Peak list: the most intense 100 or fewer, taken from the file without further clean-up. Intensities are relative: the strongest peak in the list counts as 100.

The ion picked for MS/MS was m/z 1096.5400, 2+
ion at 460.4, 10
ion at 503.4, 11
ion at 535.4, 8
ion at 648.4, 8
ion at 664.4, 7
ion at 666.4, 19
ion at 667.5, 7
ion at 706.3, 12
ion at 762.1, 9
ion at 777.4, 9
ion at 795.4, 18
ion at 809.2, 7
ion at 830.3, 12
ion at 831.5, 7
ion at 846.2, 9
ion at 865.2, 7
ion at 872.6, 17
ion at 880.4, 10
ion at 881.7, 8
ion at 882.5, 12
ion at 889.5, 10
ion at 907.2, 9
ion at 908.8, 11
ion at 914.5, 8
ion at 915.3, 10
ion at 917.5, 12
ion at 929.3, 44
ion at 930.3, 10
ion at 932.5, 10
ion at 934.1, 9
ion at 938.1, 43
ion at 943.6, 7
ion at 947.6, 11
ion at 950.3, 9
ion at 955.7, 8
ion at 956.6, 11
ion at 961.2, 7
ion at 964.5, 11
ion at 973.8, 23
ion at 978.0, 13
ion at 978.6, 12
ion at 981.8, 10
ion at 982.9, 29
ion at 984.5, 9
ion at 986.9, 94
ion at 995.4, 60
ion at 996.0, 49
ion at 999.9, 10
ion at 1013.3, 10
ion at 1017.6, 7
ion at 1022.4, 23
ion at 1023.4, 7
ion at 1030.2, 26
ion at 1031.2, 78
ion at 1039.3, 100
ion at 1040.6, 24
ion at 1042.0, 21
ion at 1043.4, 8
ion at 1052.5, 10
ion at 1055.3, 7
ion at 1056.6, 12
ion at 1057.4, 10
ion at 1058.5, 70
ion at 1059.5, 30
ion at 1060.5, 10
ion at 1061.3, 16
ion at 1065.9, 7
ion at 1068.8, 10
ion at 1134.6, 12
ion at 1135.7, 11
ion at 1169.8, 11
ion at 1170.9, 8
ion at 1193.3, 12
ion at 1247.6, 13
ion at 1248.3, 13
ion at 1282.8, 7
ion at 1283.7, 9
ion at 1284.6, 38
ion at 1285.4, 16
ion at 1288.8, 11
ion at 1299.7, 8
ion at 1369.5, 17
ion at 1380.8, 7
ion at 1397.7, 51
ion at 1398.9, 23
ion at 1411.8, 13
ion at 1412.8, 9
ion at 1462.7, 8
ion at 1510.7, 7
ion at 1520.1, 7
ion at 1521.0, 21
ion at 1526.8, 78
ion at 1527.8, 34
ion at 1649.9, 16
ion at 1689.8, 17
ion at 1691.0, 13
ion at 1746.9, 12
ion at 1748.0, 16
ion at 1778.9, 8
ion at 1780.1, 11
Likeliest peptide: DIGKEETREPEIEYGKDAL
Confidence: 99%
Runners-up: n/a
Molecular formula: C94H150N24O36 | Calculated monoisotopic mass: 2191.0645 Da | Precursor mass error: +0.5 ppm | Intensity explained: 42% | From protein: L-2-aminoadipate reductase (lys1, P40976) | Residues: 965-983 | Stretches of unproven order: I2-K4, E6-E9, P10-E11
Peak annotations: 503.4 is y5, 648.4 is y6-H2O, 666.4 is y6, 667.5 is y6 13C, 777.4 is y7-H2O, 795.4 is y7, 938.1 is b16 2+, 995.4 is b17 2+, 1031.2 is b18 2+, 1039.3 is y18 2+, 1058.5 is b9, 1059.5 is b9 13C, 1134.6 is y10, 1284.6 is b11, 1285.4 is b11 13C, 1397.7 is b12, 1526.8 is b13, 1527.8 is b13 13C, 1649.9 is y14, 1689.8 is b14, 1746.9 is b15, 1748.0 is b15 13C, 1778.9 is y15

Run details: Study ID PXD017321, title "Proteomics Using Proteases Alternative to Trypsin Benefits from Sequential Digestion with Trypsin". The analysed material came from Schizosaccharomyces pombe OY26. Experimental condition: strain: oy26; material: whole cell lysate; extract: in-gel digest with AspN. Digestion enzyme: Asp-N. The peptide ions were fragmented by CID; the mass spectrometer was LTQ Orbitrap Elite. Fragments were measured at unit resolution, so match them within 0.5 m/z.